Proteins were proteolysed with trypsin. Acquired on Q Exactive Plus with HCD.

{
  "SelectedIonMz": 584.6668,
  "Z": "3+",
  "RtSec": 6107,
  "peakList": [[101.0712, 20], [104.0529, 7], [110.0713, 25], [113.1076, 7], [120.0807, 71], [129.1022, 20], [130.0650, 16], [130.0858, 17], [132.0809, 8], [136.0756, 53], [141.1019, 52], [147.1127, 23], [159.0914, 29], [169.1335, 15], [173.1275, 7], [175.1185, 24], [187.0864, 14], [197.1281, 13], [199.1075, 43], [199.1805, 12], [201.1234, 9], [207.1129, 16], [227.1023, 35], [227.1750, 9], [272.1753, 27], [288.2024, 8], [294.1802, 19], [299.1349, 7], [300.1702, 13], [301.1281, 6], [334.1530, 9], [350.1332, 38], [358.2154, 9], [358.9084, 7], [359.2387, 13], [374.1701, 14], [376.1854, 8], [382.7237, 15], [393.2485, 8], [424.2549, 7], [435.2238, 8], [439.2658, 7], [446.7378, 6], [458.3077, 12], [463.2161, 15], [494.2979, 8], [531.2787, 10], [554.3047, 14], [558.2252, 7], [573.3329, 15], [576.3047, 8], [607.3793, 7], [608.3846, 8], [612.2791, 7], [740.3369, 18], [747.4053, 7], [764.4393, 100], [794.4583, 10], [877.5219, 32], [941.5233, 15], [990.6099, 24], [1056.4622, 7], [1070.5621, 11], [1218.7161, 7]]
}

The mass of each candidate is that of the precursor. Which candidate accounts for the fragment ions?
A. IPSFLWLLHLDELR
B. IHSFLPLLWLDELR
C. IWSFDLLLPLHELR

Select C (IWSFDLLLPLHELR).

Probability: 0.99
Assigned peaks: immonium H (110.0713), immonium F (120.0807), immonium W (159.0914), y1+ (175.1185), a2+ (272.1753), y2+ (288.2024), b2+ (300.1702), internal SFD (350.1332), internal FDL (376.1854), y6++ (382.7237), y7++ (439.2658), internal SFDL (463.2161), y4+ (554.3047), y6+ (764.4393), y7+ (877.5219), y8+ (990.6099), y10+ (1218.7161)